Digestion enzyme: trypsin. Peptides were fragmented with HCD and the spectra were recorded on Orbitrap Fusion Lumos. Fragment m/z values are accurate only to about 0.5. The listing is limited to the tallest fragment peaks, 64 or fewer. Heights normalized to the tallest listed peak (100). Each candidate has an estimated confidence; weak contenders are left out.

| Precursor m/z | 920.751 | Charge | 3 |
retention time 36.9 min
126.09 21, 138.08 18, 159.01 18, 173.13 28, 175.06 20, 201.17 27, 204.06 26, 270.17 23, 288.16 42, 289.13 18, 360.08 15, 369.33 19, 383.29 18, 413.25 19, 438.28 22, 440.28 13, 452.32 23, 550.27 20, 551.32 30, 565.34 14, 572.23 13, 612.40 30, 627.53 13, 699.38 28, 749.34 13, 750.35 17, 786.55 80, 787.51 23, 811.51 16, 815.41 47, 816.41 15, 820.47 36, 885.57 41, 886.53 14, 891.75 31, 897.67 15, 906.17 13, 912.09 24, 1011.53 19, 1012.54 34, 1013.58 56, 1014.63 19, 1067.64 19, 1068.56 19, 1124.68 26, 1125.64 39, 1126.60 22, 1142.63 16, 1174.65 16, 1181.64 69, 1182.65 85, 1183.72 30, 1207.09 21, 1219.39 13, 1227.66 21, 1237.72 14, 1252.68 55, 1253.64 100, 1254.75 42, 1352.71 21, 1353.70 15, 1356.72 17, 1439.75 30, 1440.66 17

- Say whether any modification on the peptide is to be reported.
  Yes, it carries oxidation on M8.

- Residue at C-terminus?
  Arginine, written R.

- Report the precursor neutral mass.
  Applying (m/z − 1.00728) × 3 yields 2759.231 Da.

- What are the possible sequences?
  HVYDNWPM[Oxidation]DWEEEQVSSPNILR, probability 99%

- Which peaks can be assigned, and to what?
  y1 175.06; y2 288.16; y5 612.40; y6 699.38; y7 786.55; y8 885.57; y9 1013.58; y10 1142.63; b6 815.41; y2-H2O 270.17; y3-H2O 383.29; y10-H2O 1124.68; y10-NH3 1125.64; y11-H2O++ 627.53; W immonium 159.01; y7 iso1 787.51; b6 iso1 816.41; y8 iso1 886.53; y9 iso1 1014.63; y10-NH3 iso1 1126.60

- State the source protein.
  Ubiquitin-like protein 3 (Ubl3, Q9Z2M6), residues 38 to 59.

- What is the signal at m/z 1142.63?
  m/z 1142.63 corresponds to y10, i.e. the last 10 residues (EQVSSPNILR), charge 1+.